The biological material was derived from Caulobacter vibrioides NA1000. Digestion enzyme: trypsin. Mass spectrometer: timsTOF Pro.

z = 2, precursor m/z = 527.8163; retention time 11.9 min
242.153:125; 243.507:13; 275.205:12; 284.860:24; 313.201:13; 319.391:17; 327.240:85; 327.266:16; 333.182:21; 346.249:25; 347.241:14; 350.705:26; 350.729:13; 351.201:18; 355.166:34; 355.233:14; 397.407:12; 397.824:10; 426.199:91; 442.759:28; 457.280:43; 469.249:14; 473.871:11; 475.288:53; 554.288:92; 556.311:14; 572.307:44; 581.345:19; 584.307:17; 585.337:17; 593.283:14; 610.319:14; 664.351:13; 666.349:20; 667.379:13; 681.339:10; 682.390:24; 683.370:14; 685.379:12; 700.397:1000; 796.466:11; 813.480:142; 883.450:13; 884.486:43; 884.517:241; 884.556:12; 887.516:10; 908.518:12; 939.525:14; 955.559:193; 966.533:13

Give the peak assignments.
* 700.397 = y(6)
* 884.517 = y(8)
* 955.559 = y(9)
* 813.480 = y(7)
* 242.153 = b(3)
* 426.199 = internal PQEA
* 327.240 = a(4)
* 475.288 = y(4)
* 457.280 = y(4)-H2O
* 442.759 = y(8) 2+
* 350.705 = y(6) 2+
* 346.249 = y(3)
* 682.390 = y(6)-H2O
* 585.337 = y(5)-H2O
* 683.370 = y(6)-NH3
* 355.233 = b(4)
* 275.205 = y(2)
* 908.518 = b(9)
* 796.466 = y(7)-NH3

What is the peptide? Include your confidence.
VAALPQEAKK [firm]

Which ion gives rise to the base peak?
The ion at m/z 700.397 is y(6), corresponding to the last 6 residues (PQEAKK), charge 1+.

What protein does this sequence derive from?
Stalk-specific protein X (stpX, A0A0H3C927), residues 331 to 340.

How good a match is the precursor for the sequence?
The calculated m/z comes out at 527.8164, for an error of -0.2 ppm.